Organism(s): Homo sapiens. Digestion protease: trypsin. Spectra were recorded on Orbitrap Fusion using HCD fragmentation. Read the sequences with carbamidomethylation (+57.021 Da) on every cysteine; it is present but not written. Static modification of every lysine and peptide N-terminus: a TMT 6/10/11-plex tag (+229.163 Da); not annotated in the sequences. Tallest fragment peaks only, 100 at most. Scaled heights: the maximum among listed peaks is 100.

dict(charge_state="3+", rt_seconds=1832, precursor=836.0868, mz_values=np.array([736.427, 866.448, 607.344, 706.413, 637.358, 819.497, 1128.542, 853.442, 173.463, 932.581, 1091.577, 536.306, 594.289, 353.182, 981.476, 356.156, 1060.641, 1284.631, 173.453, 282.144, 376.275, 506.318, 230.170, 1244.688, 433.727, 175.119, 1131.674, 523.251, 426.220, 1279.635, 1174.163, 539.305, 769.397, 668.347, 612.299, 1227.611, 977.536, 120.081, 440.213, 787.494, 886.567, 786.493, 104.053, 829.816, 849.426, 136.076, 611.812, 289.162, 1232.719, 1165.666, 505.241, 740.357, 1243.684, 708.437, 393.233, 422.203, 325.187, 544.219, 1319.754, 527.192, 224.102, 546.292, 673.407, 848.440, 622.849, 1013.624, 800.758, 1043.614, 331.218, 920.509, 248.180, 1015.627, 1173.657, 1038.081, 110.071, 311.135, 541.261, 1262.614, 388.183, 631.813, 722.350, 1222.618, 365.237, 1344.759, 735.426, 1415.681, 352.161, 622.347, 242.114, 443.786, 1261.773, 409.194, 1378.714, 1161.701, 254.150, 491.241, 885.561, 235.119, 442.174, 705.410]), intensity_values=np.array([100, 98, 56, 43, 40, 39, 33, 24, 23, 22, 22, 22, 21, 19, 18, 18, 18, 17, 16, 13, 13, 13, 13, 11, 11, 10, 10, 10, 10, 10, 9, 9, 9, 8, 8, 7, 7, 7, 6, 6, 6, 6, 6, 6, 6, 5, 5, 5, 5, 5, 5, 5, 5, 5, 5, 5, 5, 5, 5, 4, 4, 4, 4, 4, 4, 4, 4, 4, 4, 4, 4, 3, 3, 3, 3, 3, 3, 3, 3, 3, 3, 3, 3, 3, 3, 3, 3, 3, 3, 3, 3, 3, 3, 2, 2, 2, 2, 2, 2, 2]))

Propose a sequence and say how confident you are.
YIMVPSGNMGVFDPTEIHNR, probability 0.99

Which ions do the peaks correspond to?
104.053 = immonium M, 110.071 = immonium H, 120.081 = immonium F, 136.076 = immonium Y, 175.119 = y1, 224.102 = int(PSG-H2O), 230.170 = intact tag, 242.114 = int(PSG), 289.162 = y2, 356.156 = int(PSGN), 365.237 = a1, 393.233 = b1, 409.194 = y3-NH3, 426.220 = y3, 433.727 = y7²⁺, 491.241 = y8²⁺, 506.318 = b2, 539.305 = y4, 544.219 = int(PSGNMG), 637.358 = b3, 668.347 = y5, 736.427 = b4, 769.397 = y6, 848.440 = y7-H2O, 849.426 = y7-NH3, 866.448 = y7, 920.509 = b6, 977.536 = b7, 981.476 = y8, 1091.577 = b8, 1128.542 = y9, 1222.618 = b9, 1227.611 = y10, 1262.614 = b10-NH3, 1279.635 = b10, 1284.631 = y11, 1378.714 = b11, 1415.681 = y12

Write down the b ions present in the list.
b1, b2, b3, b4, b6, b7, b8, b9, b10 and b11.

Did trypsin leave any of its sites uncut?
Count: 0.